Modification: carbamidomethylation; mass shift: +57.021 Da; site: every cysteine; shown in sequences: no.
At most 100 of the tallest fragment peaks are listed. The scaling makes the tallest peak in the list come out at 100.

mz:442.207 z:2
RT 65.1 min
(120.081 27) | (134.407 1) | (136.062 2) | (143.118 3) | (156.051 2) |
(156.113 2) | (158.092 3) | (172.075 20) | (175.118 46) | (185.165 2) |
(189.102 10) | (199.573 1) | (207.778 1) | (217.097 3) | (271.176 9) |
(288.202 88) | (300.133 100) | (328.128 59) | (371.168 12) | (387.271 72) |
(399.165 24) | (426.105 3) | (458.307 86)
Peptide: (-17.03)-QS(+79.97)FAVLR
Chance of being right: 99%
Alternative assignments: nothing close
Modified residues: cyclisation to pyroglutamate on the N-terminus and phosphorylation on S2
Formula: C37H59N10O13P
Matched intensity: 72%
Backbone bonds with an ion: 4 of 6
Protein match: Protein phosphatase Slingshot homolog 3 (SSH3, Q8TE77)
Position in protein: 36-42
Organism: Homo sapiens
Precursor neutral mass: 882.399 Da
Residues the ladder does not order: Q1-F3
Fragment annotation: {"175.12": "y1+", "288.20": "y2+", "387.27": "y3+", "458.31": "y4+", "426.11": "b3+", "158.09": "y1-NH3+", "271.18": "y2-NH3+", "328.13": "b3-H3PO4+", "399.17": "b4-H3PO4+", "120.08": "imm. F"}

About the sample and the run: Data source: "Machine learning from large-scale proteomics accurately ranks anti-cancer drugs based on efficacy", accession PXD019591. This one is from Homo sapiens. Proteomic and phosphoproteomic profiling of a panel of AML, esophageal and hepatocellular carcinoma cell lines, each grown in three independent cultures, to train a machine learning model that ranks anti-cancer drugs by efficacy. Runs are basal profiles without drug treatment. Sample conditions: material: cancer cell line. Protease for the digest: trypsin. Analysis was carried out on Q Exactive Plus.